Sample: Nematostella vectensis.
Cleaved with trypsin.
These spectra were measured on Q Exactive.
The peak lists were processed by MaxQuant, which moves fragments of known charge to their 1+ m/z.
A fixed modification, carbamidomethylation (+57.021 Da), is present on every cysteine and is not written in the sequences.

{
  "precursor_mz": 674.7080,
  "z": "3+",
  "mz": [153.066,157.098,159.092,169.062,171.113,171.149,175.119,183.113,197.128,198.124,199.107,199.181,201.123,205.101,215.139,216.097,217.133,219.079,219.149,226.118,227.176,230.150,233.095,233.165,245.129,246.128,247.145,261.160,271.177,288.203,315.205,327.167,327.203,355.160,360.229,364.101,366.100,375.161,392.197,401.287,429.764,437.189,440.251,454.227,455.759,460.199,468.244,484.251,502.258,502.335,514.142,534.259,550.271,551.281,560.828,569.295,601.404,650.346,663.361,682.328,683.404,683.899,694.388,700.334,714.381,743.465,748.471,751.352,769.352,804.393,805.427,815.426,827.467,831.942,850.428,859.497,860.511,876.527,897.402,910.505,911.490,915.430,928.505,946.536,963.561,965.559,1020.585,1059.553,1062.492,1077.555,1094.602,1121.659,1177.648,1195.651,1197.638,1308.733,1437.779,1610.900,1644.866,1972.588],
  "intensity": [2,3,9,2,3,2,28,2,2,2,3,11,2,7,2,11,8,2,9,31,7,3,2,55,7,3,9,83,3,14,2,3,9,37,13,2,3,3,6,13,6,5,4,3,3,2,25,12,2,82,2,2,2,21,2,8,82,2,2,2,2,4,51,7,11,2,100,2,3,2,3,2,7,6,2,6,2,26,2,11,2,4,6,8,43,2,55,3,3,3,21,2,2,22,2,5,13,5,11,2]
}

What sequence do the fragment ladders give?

The precursor is at m/z 674.7080, its charge is 3+, and its neutral mass is 2021.102 Da.

y-ion series, C-terminus onward, starting at 19.018 (water plus a proton):
y1 175.119: +156.101 = R
y2 288.203: +113.084 = L/I
y3 401.287: +113.084 = L/I
y4 502.335: +101.048 = T
y5 601.404: +99.069 = V
y6 748.471: +147.067 = F
y7 876.527: +128.056 = Q
y8 963.561: +87.034 = S
y9 1094.602: +131.041 = M
y10 1195.651: +101.049 = T
y11 1308.733: +113.082 = L/I
y12 1437.779: +129.046 = E
From the last y ion to the whole peptide (MH+): 584.33 = residues left unassigned

b ladder as read from the N-terminus, with a proton (1.007) as the base:
b2 261.160: +260.153 = tentatively F + L/I, order unknown
b3 360.229: +99.069 = V
b(n) 714.381: +354.152 = residues left unassigned
b(n) 827.467: +113.086 = L/I
b(n) 928.505: +101.038 = T
b(n) 1059.553: +131.048 = M

b 360.229 plus y 1437.779 differs from the neutral mass plus two protons by 225.11 = tentatively P + Q, order unknown

The steps fix (260.153 Da)V(225.11 Da)ELTMSQFVTLLR, where a mass stands for residues that they leave open. Any L could be I.

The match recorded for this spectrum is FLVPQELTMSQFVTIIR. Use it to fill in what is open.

FL accounts for the 260.153 gap (calc. 260.152).
PQ accounts for the 225.11 gap (calc. 225.111).
The whole peptide comes to 2021.102 Da, against 2021.102 measured.

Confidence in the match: 99%
What each peak is:
175.119: y_1
183.113: internal VT-H2O
197.128: internal VP
198.124: internal PQ-CO
199.181: internal II-CO
201.123: internal VT
205.101: internal TM-CO
215.139: internal LT
216.097: internal SQ
219.079: internal MS
219.149: internal FV-CO
226.118: internal PQ
227.176: internal II
233.095: internal TM
233.165: a_2
247.145: internal FV
261.160: b_2
271.177: y_2-NH3
288.203: y_2
355.160: internal PQE
360.229: b_3
401.287: y_3
429.764: y_7-H2O²⁺
454.227: internal VPQE
468.244: internal PQEL
502.335: y_4
569.295: internal PQELT
601.404: y_5
700.334: internal PQELTM
714.381: b_6
748.471: y_6
827.467: b_7
831.942: y_14²⁺
859.497: y_7-NH3
876.527: y_7
910.505: b_8-H2O
911.490: b_8-NH3
928.505: b_8
946.536: y_8-NH3
963.561: y_8
1059.553: b_9
1094.602: y_9
1177.648: y_10-H2O
1195.651: y_10
1308.733: y_11
1437.779: y_12
1644.866: y_14-H2O